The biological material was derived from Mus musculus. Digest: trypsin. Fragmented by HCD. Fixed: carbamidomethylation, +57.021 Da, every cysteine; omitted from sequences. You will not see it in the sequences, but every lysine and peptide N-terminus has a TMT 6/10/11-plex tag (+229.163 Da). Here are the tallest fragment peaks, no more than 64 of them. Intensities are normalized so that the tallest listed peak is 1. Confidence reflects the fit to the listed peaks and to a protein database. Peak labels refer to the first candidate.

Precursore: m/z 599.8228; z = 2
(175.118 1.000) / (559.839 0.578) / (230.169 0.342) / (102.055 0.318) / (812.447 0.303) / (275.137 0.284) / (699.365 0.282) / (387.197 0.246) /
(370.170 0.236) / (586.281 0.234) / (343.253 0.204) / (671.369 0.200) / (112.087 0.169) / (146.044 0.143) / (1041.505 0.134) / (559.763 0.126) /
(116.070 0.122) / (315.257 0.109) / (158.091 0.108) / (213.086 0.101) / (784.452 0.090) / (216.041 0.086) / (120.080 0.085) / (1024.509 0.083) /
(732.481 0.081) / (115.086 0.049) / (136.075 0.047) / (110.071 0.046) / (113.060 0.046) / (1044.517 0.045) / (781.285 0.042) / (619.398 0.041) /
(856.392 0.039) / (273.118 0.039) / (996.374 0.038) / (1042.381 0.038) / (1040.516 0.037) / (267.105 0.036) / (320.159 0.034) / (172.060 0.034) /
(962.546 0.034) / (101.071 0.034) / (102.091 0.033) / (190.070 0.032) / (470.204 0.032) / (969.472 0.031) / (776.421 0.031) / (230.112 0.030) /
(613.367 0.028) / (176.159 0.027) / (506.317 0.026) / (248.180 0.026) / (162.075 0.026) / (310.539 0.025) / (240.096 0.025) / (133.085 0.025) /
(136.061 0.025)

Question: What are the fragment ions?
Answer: immonium R-NH3 at 112.09 | immonium Y at 136.08 | y(1)-NH3 at 158.09 | y(1) at 175.12 | PD internal at 213.09 | immonium Y(ph) at 216.04 | cleaved tag at 230.17 | y(2)-NH3 at 273.12 | a(1) at 315.26 | b(1) at 343.25 | y(3)-NH3 at 370.17 | y(3) at 387.20 | Y(+79.97)LL internal at 470.20 | b(2) at 586.28 | y(5) at 613.37 | a(3) at 671.37 | b(3) at 699.37 | a(4) at 784.45 | b(4) at 812.45 | y(6) at 856.39

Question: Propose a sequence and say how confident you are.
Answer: IY(+79.97)LLPDR
Probability: 99%

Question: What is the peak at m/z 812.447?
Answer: m/z 812.447, ion b(4), the first 4 residues (IYLL), charge 1+.

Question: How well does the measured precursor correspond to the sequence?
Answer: From the calculated m/z, 599.8254, an error of -4.3 ppm follows.